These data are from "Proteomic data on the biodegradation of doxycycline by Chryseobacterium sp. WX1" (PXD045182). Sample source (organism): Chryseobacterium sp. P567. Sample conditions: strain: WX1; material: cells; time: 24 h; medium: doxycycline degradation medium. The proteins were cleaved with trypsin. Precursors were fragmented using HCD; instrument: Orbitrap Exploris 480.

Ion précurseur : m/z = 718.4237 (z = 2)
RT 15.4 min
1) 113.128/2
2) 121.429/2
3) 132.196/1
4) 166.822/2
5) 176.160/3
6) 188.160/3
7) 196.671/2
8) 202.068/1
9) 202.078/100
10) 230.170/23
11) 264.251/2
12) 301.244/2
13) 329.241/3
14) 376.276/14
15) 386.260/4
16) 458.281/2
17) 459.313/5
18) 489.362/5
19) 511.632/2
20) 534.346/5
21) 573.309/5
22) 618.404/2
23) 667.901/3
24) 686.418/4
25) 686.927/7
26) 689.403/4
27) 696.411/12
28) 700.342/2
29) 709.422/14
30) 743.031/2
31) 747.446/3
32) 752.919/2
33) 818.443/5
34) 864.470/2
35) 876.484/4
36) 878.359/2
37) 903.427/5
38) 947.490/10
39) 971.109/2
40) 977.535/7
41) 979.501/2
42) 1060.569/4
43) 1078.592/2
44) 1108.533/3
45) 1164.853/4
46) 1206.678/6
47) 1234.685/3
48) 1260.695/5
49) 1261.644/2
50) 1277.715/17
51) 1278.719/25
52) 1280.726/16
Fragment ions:
| m/z | ion |
|---|---|
| 376.276 | y1 +K(+229.16) |
| 489.362 | y2 +L |
| 618.404 | y3 +E |
| 747.446 | y4 +E |
| 876.484 | y5 +E |
| 977.535 | y6 +T |
| 667.901 | y7++ +K(+229.16) |
| 459.313 | b2 +TK(+229.16) |
| 689.403 | b4 +TE |
| 818.443 | b5 +E |
| 947.490 | b6 +E |
| 1060.569 | b7 +L |
| 709.422 | p-H2O++ |
| 230.170 | cleaved tag |
Suggested sequence: TK(+229.16)TEEELK(+229.16)
Estimated confidence: almost certain, 99%
Mods: a TMT 6/10/11-plex tag on K2 and a TMT 6/10/11-plex tag on K8 | Elemental formula: C57[13C]8H112N12[15N]2O21 | Precursor error: -0.5 ppm | Matched intensity: 28% | Backbone bonds with an ion: 7 of 7 | Residues the ladder does not order: none